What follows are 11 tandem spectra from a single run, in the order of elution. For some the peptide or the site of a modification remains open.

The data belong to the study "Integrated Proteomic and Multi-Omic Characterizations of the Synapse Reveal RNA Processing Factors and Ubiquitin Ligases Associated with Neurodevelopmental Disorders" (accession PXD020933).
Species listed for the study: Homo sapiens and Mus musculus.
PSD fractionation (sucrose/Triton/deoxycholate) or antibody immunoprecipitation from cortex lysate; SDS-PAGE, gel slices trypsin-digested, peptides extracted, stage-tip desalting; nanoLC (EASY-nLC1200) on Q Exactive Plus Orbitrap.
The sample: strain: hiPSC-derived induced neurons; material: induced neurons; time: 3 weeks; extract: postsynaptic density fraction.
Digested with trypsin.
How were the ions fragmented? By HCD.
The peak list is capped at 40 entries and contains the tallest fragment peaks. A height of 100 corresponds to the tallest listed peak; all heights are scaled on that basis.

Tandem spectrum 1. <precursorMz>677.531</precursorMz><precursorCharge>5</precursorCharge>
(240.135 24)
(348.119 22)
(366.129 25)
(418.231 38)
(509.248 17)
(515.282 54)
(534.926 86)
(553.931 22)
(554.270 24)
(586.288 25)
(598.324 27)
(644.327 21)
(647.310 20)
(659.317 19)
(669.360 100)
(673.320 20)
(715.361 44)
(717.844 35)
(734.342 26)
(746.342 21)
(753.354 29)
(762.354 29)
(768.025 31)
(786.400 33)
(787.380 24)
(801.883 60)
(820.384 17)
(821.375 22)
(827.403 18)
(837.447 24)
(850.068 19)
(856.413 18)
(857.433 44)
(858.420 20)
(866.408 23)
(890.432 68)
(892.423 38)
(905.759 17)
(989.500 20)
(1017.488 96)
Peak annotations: {"418.231": "y4", "1017.488": "y11", "509.248": "y11^2", "717.844": "y15^2", "753.354": "y16^2", "801.883": "y17^2", "534.926": "y17^3", "905.759": "y28^3", "598.324": "b6", "669.360": "b7", "837.447": "b9", "827.403": "b16^2", "240.135": "internal APA", "586.288": "internal PASDSK"}
Candidates:
1. KTEAPAAPAAQETK(+57.02)SDGAPASDSKPGSSEAAPSSK, 30%

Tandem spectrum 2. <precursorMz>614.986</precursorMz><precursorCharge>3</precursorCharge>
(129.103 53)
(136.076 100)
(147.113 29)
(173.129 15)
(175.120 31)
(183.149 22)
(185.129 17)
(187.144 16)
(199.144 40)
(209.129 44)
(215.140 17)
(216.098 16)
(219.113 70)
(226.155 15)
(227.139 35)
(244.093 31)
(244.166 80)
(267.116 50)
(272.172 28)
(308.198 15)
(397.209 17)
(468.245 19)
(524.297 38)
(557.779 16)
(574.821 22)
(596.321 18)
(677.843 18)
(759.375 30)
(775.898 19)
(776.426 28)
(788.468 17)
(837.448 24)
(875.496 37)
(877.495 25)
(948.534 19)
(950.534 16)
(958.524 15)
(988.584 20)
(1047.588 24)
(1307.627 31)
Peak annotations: {"175.120": "y1", "272.172": "y2", "877.495": "y8", "948.534": "y9", "677.843": "y12^2", "759.375": "y13^2", "227.139": "b2", "209.129": "b2-H2O", "308.198": "b3-H2O", "199.144": "a2", "216.098": "internal TGG", "136.076": "imm Y"}
Candidates:
1. (+26.02)-ISVYYNEATGGKYVPR, 85%
Intensity explained: 34%
From protein: Tubulin beta chain (TUBB, P07437)
Protein positions: 47-62

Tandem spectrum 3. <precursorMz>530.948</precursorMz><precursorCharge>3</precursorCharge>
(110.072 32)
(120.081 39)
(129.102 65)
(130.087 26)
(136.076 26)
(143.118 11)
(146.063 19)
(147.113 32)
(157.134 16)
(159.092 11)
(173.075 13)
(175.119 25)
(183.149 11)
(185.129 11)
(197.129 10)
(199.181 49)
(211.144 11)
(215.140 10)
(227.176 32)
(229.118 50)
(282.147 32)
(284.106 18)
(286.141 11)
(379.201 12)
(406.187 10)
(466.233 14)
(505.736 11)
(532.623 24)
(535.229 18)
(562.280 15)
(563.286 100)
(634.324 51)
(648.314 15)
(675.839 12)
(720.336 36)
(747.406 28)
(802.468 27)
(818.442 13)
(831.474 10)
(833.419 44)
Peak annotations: {"147.113": "y1", "379.201": "y3", "466.233": "y4", "563.286": "y5", "282.147": "y5^2", "634.324": "y6", "747.406": "y7", "818.442": "y8", "129.102": "y1-H2O", "130.087": "y1-NH3", "284.106": "b2-H2O", "146.063": "a1", "286.141": "internal PST"}
Candidates:
1. (+26.02)-M(+15.99)QKEITALAPSTMK, 80%

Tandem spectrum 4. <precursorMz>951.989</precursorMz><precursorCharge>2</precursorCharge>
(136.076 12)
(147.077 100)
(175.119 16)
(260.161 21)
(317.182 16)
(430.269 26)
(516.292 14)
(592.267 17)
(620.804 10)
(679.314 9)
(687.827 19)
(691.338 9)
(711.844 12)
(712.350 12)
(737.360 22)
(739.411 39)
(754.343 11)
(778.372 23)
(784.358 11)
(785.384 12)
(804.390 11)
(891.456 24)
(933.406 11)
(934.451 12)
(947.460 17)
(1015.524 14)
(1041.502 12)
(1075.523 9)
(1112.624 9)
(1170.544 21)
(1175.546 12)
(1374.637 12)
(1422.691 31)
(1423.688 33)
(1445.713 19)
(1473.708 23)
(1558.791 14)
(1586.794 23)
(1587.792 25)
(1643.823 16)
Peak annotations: {"147.077": "y1", "260.161": "y2", "317.182": "y3", "430.269": "y4", "1112.624": "y10", "947.460": "b8", "1075.523": "b9", "1374.637": "b12", "687.827": "b12^2", "1473.708": "b13", "737.360": "b13^2", "1586.794": "b14", "1643.823": "b15", "679.314": "b12-NH3^2", "785.384": "b14-NH3^2", "1445.713": "a13", "1558.791": "a14", "1587.792": "b14 13C"}
Candidates:
1. GFSEEQLRQGQNVIGLQ, 99%
Intensity explained: 52%
Cleavage: one end was not made by the enzyme

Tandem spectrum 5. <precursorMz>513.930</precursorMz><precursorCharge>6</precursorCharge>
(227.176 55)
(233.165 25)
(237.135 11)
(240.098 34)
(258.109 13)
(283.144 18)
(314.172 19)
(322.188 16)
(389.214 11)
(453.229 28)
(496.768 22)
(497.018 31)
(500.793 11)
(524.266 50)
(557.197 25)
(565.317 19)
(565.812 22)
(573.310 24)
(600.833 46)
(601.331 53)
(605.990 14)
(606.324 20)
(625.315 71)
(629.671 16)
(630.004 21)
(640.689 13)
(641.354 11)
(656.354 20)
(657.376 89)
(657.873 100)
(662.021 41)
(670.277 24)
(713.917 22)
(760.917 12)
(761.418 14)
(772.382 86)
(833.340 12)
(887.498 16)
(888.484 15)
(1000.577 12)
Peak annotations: {"760.917": "y12^2", "605.990": "y15^3", "629.671": "y16^3", "662.021": "y17^3", "237.135": "b2", "557.197": "b4", "670.277": "b5", "833.340": "b6", "606.324": "y15^3 13C", "630.004": "y16^3 13C", "761.418": "y12^2 13C"}
Candidates:
1. VHC(+57.02)C(+57.02)LYFIPATGHSLRPLDIEFM(+15.99)KR as its M+2 isotope, 90%
Intensity explained: 18%

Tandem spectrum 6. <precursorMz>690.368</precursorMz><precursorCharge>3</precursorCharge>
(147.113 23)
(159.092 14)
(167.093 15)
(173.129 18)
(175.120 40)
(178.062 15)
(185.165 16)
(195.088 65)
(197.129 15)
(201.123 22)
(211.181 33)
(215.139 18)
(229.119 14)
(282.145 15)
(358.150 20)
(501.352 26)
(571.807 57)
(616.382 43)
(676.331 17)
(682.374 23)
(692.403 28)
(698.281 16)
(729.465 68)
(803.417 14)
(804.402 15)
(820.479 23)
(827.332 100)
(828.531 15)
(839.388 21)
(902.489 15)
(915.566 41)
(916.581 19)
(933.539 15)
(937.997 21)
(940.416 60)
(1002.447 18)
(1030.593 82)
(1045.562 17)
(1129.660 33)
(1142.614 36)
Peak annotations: {"147.113": "y1", "501.352": "y4", "616.382": "y5", "729.465": "y6", "828.531": "y7", "915.566": "y8", "1030.593": "y9", "1129.660": "y10", "937.997": "y17^2", "195.088": "b2", "358.150": "b3", "827.332": "b8", "940.416": "b9", "167.093": "a2", "201.123": "internal LD-CO", "229.119": "internal LD"}
Candidates:
1. GHYT(-18.01)EGAELVDSVLDVVRK, 40%
2. GHYTE(-18.01)GAELVDSVLDVVRK, 35%
3. GHYTEGAE(-18.01)LVDSVLDVVRK, 15%
These differ only in where the modification sits.

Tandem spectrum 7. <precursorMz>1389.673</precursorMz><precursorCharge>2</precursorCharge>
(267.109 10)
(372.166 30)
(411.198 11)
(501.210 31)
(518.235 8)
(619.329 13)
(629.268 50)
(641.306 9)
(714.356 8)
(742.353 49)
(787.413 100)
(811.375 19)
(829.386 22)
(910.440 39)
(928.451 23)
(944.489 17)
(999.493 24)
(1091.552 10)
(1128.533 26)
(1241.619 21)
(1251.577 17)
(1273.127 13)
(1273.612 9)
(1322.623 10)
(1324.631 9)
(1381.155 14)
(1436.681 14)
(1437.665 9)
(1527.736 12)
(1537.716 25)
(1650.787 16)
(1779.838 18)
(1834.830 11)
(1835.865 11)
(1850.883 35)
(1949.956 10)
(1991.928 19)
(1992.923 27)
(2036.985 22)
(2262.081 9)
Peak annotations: {"619.329": "y5", "787.413": "y7", "2036.985": "y18", "372.166": "b3", "501.210": "b4", "629.268": "b5", "742.353": "b6", "1991.928": "b17", "1128.533": "b20-H2O^2", "714.356": "a6", "1381.155": "parent-NH3^2", "267.109": "internal HE", "411.198": "internal PANQ", "641.306": "internal PANQMV", "1992.923": "b17 13C"}
Candidates:
1. AYHEQLTVAEITNAC(+57.02)FE(+14.02)PANQMVK, 20%
2. AYHEQLTVAE(+14.02)ITNAC(+57.02)FEPANQMVK, 15%
These differ only in where the modification sits.

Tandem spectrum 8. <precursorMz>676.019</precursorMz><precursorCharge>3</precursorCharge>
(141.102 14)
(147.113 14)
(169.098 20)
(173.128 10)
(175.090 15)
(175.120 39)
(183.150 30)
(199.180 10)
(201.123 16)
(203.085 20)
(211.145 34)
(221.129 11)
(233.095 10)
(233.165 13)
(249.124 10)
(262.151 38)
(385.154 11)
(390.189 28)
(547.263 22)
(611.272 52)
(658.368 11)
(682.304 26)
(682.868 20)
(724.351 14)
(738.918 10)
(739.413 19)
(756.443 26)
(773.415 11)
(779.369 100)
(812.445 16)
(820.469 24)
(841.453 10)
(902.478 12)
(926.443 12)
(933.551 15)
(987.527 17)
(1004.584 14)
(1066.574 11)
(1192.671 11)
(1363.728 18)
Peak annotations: {"175.120": "y1", "262.151": "y2", "611.272": "y5", "779.369": "y7", "390.189": "y7^2", "926.443": "y8", "211.145": "b2", "987.527": "b8", "841.453": "b7-NH3", "773.415": "b13-NH3^2", "183.150": "a2", "141.102": "internal PA-CO", "169.098": "internal PA"}
Candidates:
1. (+26.02)-LAVQKYEELFPAFSDSR, 90%
Intensity explained: 50%

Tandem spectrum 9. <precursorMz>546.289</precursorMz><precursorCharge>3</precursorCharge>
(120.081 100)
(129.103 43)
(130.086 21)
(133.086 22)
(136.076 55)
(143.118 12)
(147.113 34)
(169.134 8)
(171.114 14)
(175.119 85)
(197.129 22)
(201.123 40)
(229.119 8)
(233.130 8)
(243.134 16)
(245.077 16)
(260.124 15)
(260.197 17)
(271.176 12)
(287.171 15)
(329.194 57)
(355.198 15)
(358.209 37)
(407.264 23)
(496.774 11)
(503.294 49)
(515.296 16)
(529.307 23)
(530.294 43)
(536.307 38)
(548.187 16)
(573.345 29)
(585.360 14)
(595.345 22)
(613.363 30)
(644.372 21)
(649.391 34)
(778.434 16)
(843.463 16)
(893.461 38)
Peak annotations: {"147.113": "y1", "260.197": "y2", "407.264": "y3", "536.307": "y4", "649.391": "y5", "778.434": "y6", "893.461": "y7", "171.114": "b1", "129.103": "y1-H2O", "130.086": "y1-NH3", "595.345": "b5-H2O", "143.118": "a1", "120.081": "imm F"}
Candidates:
1. (+42.01)-KIESLMDEIEFLK, 90%
Intensity explained: 37%

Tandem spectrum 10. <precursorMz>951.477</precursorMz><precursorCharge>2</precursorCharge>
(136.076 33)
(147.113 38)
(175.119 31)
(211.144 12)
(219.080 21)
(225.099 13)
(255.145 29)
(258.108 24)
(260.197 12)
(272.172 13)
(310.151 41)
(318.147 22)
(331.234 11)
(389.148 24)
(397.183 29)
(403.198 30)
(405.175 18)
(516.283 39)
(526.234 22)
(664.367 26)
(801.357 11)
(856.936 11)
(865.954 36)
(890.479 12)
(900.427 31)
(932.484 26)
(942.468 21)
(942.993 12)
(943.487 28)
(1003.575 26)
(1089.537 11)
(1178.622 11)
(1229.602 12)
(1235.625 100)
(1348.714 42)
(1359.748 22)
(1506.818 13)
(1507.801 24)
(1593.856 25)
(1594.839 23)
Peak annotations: {"147.113": "y1", "664.367": "y5", "1235.625": "y11", "1348.714": "y12", "389.148": "b4-H2O", "942.468": "parent-H2O^2"}
Candidates:
1. M(+15.99)SATFIGN(+0.98)NTAIQELFK, 40%
2. M(+15.99)SATFIGNN(+0.98)TAIQELFK, 35%
These differ only in where the modification sits.

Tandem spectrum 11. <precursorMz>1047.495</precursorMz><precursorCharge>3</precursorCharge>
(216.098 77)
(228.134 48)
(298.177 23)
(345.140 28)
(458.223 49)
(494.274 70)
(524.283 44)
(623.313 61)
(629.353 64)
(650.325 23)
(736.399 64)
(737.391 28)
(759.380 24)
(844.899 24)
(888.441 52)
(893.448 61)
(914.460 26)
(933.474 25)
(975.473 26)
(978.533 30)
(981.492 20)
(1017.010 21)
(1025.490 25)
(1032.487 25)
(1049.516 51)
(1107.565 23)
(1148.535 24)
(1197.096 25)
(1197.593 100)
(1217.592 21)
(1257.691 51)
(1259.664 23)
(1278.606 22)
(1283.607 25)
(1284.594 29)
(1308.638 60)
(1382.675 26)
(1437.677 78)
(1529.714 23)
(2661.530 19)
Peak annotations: {"494.274": "y4", "623.313": "y5", "736.399": "y6", "978.533": "y8", "1107.565": "y9", "1308.638": "y11", "1437.677": "y12", "216.098": "b2", "345.140": "b3", "458.223": "b4", "914.460": "b8"}
Candidates:
1. SQELQSQISQC(+57.02)NNALENSEELLEFATR as its M+2 isotope, 50%
2. SQELQSQISQC(+57.02)NN(+0.98)ALENSEELLEFATR as its M+1 isotope, 15%
3. SQELQSQISQC(+57.02)N(+0.98)NALENSEELLEFATR as its M+1 isotope, 15%
Either deamidation, or the instrument picked a heavier isotope.